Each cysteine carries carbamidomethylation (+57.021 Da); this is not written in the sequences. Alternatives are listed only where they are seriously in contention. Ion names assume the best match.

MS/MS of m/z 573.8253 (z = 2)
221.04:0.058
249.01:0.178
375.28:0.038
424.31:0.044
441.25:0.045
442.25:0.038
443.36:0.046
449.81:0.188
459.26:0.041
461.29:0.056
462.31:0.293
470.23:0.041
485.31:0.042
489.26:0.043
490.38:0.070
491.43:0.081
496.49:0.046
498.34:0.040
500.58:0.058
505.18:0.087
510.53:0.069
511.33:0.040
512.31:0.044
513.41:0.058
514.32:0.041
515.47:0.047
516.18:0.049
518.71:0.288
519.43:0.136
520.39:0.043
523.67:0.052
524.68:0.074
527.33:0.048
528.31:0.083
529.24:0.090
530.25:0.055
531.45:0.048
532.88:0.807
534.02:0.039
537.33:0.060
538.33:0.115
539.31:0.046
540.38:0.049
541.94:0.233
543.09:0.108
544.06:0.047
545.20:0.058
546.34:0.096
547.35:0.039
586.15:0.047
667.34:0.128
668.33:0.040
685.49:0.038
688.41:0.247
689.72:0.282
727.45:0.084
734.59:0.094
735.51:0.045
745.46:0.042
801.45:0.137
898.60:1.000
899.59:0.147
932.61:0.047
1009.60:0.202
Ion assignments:
- 898.60: y8
- 462.31: y4
- 688.41: y6
- 449.81: y8²⁺
- 249.01: b2
- 899.59: y8 isotope
- 801.45: y7
- 667.34: b6-H2O
- 491.43: y9-H2O²⁺
- 221.04: a2
- 441.25: b4-H2O
- 459.26: b4
- 668.33: b6-H2O isotope
- 375.28: y3
- 685.49: b6
Call: M(+15.99)TPILLSLDK [almost certain, 99%]
Chemical formula: C51H91N11O16S | Calculated monoisotopic mass: 1145.6366 Da | Precursor mass error: -0.5 ppm | Matched intensity: 38% | Bonds covered: 5 of 9 | Protein match: Sphingoid long chain base kinase 4 (LCB4, Q12246) | Residues: 549-558 | Precursor neutral mass: 1145.636 Da | Order taken from the database: M1-T2, L8-K10

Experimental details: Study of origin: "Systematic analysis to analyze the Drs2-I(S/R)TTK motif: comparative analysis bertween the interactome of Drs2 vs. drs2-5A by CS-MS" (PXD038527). Sample origin: Saccharomyces cerevisiae. Conditions of this sample: material: cells; treatment: DSSO crosslinking 2.5 mM; extract: GFP-Trap pull-down. The peptides result from digestion with trypsin. The fragmentation method was CID, and the measurements were made on LTQ Orbitrap Velos. Fragment masses are of low resolution, good to about 0.5 m/z.